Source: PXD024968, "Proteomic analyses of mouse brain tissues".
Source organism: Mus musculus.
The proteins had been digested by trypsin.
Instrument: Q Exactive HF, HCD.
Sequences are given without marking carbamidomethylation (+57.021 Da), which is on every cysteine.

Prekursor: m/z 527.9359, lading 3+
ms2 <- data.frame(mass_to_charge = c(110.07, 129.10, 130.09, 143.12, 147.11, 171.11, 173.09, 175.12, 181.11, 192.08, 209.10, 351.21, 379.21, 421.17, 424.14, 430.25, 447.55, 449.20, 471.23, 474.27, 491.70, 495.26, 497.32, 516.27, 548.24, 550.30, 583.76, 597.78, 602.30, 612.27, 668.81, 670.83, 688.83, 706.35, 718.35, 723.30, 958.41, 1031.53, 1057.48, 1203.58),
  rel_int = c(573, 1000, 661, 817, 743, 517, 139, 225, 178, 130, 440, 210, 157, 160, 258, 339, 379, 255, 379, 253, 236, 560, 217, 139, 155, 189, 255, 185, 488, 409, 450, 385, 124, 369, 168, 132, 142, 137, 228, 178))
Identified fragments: [(147.11, "y1+ +K"), (430.25, "y7++"), (1031.53, "y9+ +GD"), (516.27, "y9++"), (1203.58, "y11+ +GD"), (602.30, "y11++"), (670.83, "y12++ +H"), (447.55, "y12+++"), (706.35, "y13++ +A"), (471.23, "y13+++"), (171.11, "b2+ +AV"), (379.21, "b4+ +AH"), (723.30, "b8+"), (612.27, "b12++"), (668.81, "b13++ +L"), (718.35, "b14++ +V"), (129.10, "y1-H2O+"), (130.09, "y1-NH3+"), (143.12, "a2+"), (351.21, "a4+"), (181.11, "internal AH-CO"), (209.10, "internal AH"), (110.07, "imm H")]
First choice: AVAHGDGDTQRDLVK 99%
PTMs: none | Monoisotopic mass: 1580.7907 Da | Precursor error: -3.0 ppm | Explained intensity: 71% | Protein match: Fatty acid synthase (Fasn, P19096) | Protein positions: 2109-2123 | Neutral mass: 1580.786 Da | Order taken from the database: A1-V2, G5-D6, G7-D8, T9-D12